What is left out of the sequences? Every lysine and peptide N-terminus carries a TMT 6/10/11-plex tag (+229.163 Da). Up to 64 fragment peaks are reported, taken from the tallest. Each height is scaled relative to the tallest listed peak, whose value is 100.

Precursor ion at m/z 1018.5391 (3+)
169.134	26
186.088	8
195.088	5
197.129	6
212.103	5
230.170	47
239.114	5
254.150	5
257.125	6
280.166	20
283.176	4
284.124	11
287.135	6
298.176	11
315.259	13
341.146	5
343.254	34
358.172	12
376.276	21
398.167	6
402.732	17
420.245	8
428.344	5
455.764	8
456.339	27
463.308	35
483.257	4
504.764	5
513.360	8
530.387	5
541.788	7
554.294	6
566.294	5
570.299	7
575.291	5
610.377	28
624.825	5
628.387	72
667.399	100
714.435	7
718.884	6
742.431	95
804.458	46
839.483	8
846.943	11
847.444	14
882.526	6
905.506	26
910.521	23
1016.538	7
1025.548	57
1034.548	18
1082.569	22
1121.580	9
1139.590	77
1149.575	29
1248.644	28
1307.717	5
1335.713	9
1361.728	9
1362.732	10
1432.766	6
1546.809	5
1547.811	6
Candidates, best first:
- LIGDNPADGGPVTANAIVDETHGFSK (confidence 99%)
Modifications: only the fixed ones | Chemical formula: C128[13C]8H215N33[15N]2O44 | Backbone bonds with an ion: 23 of 25 | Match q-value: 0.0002 | Taxon: Drosophila melanogaster | Precursor neutral mass: 3052.595 Da
Fragment ions:
169.134 → int PV-CO
186.088 → int AN
195.088 → int HG
197.129 → int PV
212.103 → int NP
230.170 → intact tag
239.114 → int TH
254.150 → int GPV
257.125 → int ANA
280.166 → int PVT-H2O
284.124 → int PAD
287.135 → int TAN
298.176 → int PVT
315.259 → a1+
341.146 → int PADG
343.254 → b1+
358.172 → int TANA
376.276 → y1+
398.167 → int DNPA
402.732 → y5++
428.344 → a2+
456.339 → b2+
463.308 → y2+
483.257 → int PVTAN
513.360 → b3+
554.294 → int PVTANA
575.291 → y8++
610.377 → y3+
624.825 → y9++
628.387 → b4+
667.399 → y4+
714.435 → a5+
742.431 → b5+
804.458 → y5+
839.483 → b6+
882.526 → a7+
905.506 → y6+
910.521 → b7+
1016.538 → y7-H2O+
1025.548 → b8+
1034.548 → y7+
1082.569 → b9+
1121.580 → b10-H2O+
1139.590 → b10+
1149.575 → y8+
1248.644 → y9+
1307.717 → a12+
1335.713 → b12+
1361.728 → y10+
1362.732 → y10+ 13C
1432.766 → y11+
1546.809 → y12+
1547.811 → y12+ 13C

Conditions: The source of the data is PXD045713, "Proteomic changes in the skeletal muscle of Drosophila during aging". The sample was taken from Drosophila melanogaster. Conditions of this sample: run type: fraction series; strain: w1118; material: thorax (skeletal muscle), male; mixed conditions: age 1 week and 8 weeks; fraction: 15. Protease: trypsin. Tandem mass spectra were obtained on Orbitrap Fusion by means of HCD fragmentation.